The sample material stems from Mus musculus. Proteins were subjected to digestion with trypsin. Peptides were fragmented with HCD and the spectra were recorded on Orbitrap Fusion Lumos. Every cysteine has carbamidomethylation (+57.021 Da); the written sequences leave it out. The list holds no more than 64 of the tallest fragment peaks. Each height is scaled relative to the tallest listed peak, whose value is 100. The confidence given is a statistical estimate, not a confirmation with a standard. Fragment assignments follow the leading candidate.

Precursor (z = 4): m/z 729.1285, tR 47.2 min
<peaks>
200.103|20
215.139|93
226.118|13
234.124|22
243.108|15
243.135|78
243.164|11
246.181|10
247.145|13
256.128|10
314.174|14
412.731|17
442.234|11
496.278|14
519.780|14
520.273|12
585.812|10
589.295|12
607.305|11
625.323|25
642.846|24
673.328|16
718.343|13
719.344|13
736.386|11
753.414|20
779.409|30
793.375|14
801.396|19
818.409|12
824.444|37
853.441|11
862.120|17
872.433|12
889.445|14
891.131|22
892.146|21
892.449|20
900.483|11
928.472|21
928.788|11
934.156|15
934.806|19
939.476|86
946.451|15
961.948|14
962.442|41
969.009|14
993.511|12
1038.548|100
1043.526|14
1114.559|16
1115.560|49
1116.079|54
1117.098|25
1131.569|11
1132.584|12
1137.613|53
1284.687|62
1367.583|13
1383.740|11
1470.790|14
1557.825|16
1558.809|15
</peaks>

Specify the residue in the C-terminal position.
Lysine, K.

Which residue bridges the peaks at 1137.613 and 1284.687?
The difference is 147.074, which corresponds to phenylalanine (F), residue mass 147.068.

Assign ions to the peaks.
246.181,y2+
496.278,y4+
625.323,y5+
753.414,y6+
824.444,y7+
412.731,y7++
939.476,y8+
1038.548,y9+
519.780,y9++
1137.613,y10+
1284.687,y11+
642.846,y11++
1383.740,y12+
1470.790,y13+
1557.825,y14+
779.409,y14++
900.483,y15++
993.511,y17++
1115.560,y19++
891.131,y23+++
934.156,y24+++
243.135,b2+
314.174,b3+
442.234,b4+
928.472,b8+
1043.526,b9+
1114.559,b10+
607.305,y5-H2O+
736.386,y6-NH3+
215.139,a2+
200.103,int. AQ
243.108,int. QN
247.145,int. VF
673.328,int. PFDAK(+114.04)

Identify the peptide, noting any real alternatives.
1. IEAQNKPFDAK(+114.04)SSVFVVDAKESYVK | 99%

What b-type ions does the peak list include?
b2, b3, b4, b8, b9 and b10.

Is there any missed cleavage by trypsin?
1 missed: after K20.

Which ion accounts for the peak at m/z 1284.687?
The m/z 1284.687 peak is y11+, meaning the last 11 residues (FVVDAKESYVK), charge 1+.

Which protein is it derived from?
Myosin-4 (Myh4, Q5SX39), residues 25 to 49.